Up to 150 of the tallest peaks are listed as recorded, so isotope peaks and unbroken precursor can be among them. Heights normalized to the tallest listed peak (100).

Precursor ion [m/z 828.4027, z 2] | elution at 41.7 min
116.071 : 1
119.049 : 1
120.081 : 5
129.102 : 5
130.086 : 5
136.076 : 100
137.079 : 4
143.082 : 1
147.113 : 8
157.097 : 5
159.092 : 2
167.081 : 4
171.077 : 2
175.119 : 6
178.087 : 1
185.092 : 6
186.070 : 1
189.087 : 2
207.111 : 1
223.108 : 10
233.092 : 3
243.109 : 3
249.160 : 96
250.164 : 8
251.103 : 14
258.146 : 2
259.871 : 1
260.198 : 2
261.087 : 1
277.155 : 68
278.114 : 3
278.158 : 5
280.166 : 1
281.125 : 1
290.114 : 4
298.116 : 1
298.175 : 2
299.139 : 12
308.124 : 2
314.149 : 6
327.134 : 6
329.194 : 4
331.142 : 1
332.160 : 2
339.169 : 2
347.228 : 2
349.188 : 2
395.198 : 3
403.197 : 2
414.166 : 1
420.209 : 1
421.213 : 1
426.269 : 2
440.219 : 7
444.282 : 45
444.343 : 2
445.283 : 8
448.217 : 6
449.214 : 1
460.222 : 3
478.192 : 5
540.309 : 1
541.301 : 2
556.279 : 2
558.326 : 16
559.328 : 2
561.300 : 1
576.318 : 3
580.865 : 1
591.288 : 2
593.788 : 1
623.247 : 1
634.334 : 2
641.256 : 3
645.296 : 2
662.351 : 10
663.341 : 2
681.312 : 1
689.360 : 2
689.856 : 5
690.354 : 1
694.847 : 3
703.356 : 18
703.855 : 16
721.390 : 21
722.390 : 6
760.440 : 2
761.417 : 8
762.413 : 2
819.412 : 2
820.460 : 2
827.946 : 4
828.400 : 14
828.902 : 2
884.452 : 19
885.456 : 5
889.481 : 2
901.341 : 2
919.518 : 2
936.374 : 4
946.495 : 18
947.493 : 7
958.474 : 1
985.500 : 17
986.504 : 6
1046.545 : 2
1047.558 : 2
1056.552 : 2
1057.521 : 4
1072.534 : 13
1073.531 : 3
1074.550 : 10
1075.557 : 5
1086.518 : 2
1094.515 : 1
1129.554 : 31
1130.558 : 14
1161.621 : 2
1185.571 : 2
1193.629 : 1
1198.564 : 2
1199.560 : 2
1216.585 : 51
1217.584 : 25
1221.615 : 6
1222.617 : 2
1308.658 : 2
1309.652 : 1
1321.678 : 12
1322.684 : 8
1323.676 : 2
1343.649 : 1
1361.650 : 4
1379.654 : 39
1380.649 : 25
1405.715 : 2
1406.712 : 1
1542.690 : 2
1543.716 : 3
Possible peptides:
#1 IYYSGSTYYNPSLK: 99%
Backbone bonds with an ion: 12 of 13
Fragment ions: y1 = 147.11, y2 = 260.20, y3 = 347.23, y4 = 444.28, y5 = 558.33, y6 = 721.39, y7 = 884.45, y8 = 985.50, y9 = 1072.53, y10 = 1129.55, y11 = 1216.59, y12 = 1379.65, b2 = 277.16, b3 = 440.22, y1-H2O = 129.10, y1-NH3 = 130.09, y4-H2O = 426.27, y5-H2O = 540.31, y5-NH3 = 541.30, y10-H2O^2+ = 556.28, y12-H2O = 1361.65, a2 = 249.16, precursor^2+ = 828.40, internal PS-CO = 157.10, internal PS-H2O = 167.08, internal ST-H2O = 171.08, internal PS = 185.09, internal ST = 189.09, internal YS-CO = 223.11, internal YS-H2O = 233.09, internal YS = 251.10, internal YN = 278.11, internal PSL-H2O = 280.17, internal YSG-H2O = 290.11, internal PSL = 298.18, internal YY-CO = 299.14, internal YSG = 308.12, internal YY = 327.13, internal YYS = 414.17, imm(Y) = 136.08, imm(Y) 13C = 137.08, a2 13C = 250.16, b2 13C = 278.16, y4 13C = 445.28, y5 13C = 559.33, y6 13C = 722.39, precursor^2+ 13C = 828.90, y7 13C = 885.46, y8 13C = 986.50, y9 13C = 1073.53, y10 13C = 1130.56, y11 13C = 1217.58, y12 13C = 1380.65

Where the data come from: The analysed material came from Homo sapiens. Conditions of this sample: material: serum antibodies; clinical group: pemphigus; extract: desmoglein affinity column unbound fraction; method: LC-MS/MS, Q Exactive Plus. Spectra were acquired by HCD fragmentation.